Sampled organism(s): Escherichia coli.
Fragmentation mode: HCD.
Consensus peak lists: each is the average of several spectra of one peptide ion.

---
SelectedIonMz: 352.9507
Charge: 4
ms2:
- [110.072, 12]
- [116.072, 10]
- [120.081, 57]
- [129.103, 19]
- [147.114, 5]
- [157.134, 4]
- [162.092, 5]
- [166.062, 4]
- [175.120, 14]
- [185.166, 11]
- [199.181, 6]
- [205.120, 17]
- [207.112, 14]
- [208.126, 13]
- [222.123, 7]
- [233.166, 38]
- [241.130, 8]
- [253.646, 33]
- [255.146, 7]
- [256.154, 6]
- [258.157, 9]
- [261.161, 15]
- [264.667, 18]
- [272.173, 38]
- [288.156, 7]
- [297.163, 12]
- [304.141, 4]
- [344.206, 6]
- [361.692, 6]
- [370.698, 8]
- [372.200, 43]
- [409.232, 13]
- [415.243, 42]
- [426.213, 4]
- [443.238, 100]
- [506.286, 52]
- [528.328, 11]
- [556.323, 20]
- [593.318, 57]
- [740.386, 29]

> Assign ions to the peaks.
443.238 b4 | 120.081 imm(F) | 593.318 y5 | 506.286 y4 | 372.200 b3 | 415.243 a4 | 272.173 y2 | 233.166 internal IF-CO | 253.646 y4^2 | 740.386 y6 | 556.323 b5 | 205.120 y3^2 | 261.161 internal IF | 175.120 y1 | 409.232 y3 | 110.072 imm(H) | 297.163 y5^2 | 528.328 a5 | 258.157 b2 | 241.130 b2-NH3 | 370.698 y6^2 | 288.156 y5-H2O^2 | 222.123 b4^2 | 255.146 y2-NH3 | 344.206 a3 | 361.692 y6-H2O^2 | 426.213 b4-NH3

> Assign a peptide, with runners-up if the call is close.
{"TRNAIIFSPHPR": "99%"}

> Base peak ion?
At m/z 443.238: b4, corresponding to the first 4 residues (TRNA), charge 1+.

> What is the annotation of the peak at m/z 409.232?
m/z: 409.232 | Ion: y3 | Description: the last 3 residues (HPR), charge 1+

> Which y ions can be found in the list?
y1, y2, y3, y4, y5 and y6.

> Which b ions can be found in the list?
b2, b3, b4 and b5.